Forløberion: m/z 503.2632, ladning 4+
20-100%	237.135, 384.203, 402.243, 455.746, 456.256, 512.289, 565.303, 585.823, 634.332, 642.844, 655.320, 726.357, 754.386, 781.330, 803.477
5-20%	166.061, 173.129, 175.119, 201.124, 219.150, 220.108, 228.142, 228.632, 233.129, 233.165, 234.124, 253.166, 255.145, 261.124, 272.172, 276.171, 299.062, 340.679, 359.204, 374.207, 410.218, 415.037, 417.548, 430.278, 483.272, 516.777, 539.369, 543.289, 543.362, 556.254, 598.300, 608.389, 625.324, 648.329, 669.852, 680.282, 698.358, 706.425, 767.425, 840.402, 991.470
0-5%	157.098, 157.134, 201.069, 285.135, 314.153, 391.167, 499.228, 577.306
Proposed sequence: VHFVDGANFLRPNSPSPR (prob. 0.99)
PTMs: none | Elemental formula: C90H136N28O25 | Mass error: +0.3 ppm | Explained intensity: 59% | Bond coverage: 15 of 17 | Protein: Multifunctional protein r (r, P05990) | Taxon: Drosophila melanogaster | Neutral mass: 2009.024 Da | Order not fixed by the main ion series: V1-H2, P12-N13
Fragment ions: {"175.119": "y1", "228.632": "y4^2", "237.135": "b2", "255.145": "y2-NH3", "272.172": "y2", "285.135": "HF internal", "359.204": "y3", "384.203": "b3", "455.746": "y8^2", "456.256": "y4", "483.272": "b4", "499.228": "HFVD internal", "512.289": "y9^2", "543.289": "y5", "577.306": "y10-NH3^2", "585.823": "y10^2", "598.300": "b5", "634.332": "y11-NH3^2", "642.844": "y11^2", "655.320": "b6", "669.852": "y12-NH3^2", "698.358": "y13-NH3^2", "726.357": "b7", "754.386": "y7", "840.402": "b8"}

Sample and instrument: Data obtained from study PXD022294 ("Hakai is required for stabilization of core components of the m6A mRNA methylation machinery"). This sample is of Drosophila melanogaster origin. Sample conditions: strain: S2R+; material: cells; genotype: control knockdown (lacZ dsRNA). Protein cleavage by trypsin. Note that the data were acquired on Q Exactive Plus with HCD fragmentation.